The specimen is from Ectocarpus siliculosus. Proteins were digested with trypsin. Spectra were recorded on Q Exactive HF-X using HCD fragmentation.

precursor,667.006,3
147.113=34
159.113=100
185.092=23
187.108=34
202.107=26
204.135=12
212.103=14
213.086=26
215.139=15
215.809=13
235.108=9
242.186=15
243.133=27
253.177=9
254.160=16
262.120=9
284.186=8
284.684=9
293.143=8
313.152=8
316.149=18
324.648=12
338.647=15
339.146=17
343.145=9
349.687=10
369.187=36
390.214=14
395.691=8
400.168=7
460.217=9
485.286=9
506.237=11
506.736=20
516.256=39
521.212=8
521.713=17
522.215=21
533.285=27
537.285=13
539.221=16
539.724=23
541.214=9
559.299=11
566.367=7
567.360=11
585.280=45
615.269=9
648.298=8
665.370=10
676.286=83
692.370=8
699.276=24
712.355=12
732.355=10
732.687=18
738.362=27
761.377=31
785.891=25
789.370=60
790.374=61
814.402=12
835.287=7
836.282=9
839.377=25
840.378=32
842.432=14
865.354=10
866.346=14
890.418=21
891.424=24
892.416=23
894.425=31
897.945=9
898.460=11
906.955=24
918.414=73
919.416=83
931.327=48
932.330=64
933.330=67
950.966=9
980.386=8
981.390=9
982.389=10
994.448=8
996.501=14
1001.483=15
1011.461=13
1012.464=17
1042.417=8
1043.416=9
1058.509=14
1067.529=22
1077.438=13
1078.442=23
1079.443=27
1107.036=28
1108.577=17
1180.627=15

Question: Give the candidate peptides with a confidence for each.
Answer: SVELFNELAEDADKYKK
Estimated confidence: 99%

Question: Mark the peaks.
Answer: [(147.113, "y1"), (566.367, "y4"), (996.501, "y8"), (1067.529, "y9"), (1180.627, "y10"), (712.355, "y12^2"), (785.891, "y13^2"), (842.432, "y14^2"), (906.955, "y15^2"), (187.108, "b2"), (316.149, "b3"), (897.945, "y15-H2O^2"), (159.113, "a2")]

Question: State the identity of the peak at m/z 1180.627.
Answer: mz=1180.627; ion=y10; description=the last 10 residues (LAEDADKYKK), charge 1+

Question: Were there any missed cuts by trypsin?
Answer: The sequence shows 2: after K14 and K16.

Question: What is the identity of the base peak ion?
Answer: The m/z 159.113 peak is a2, meaning the first 2 residues (SV), charge 1+, minus CO.